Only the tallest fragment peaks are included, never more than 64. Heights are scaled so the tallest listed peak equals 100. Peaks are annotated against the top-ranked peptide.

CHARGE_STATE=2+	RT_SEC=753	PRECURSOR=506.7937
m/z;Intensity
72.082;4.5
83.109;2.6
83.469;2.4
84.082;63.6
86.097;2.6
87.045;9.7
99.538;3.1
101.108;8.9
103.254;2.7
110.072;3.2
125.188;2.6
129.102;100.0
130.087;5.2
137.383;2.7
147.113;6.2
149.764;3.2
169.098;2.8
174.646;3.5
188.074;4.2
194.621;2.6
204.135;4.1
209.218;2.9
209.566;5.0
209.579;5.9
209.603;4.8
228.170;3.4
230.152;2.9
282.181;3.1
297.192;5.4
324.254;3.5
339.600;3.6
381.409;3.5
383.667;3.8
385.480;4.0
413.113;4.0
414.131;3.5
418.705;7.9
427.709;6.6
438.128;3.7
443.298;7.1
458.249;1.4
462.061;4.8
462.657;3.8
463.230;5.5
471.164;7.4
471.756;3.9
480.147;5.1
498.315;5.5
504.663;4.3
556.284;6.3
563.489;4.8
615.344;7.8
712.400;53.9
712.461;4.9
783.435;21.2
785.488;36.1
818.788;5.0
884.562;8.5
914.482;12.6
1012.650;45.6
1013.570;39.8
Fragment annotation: immonium V at 72.082; immonium K-NH3 at 84.082; a1 at 101.108; y1-H2O at 129.102; y1-NH3 at 130.087; y1 at 147.113; y2 at 204.135; b2 at 230.152; y7 at 615.344; y8 at 712.400; y9 at 783.435
Peptide call: KTAPPGSAVGK
Est. probability: 99%
Chemical formula: C44H77N13O14 | Monoisotopic mass: 1011.5713 Da | Bond coverage: 5 of 10 | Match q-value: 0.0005 | From protein: Death-inducer obliterator 1 (DIDO1, Q9BTC0) | Location: 549-559 | Protein's organism: Homo sapiens | Precursor neutral mass: 1011.573 Da | Residues the ladder does not order: K1-T2, P5-V9

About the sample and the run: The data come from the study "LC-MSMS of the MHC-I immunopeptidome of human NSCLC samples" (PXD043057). Derived from Homo sapiens. Conditions of this sample: material: lung tumor tissue; clinical group: non-small cell lung carcinoma; extract: MHC class I immunoprecipitation (W6/32), eluted peptides. Proteolytic digestion was not part of the sample preparation. Instrument for these spectra: orbitrap.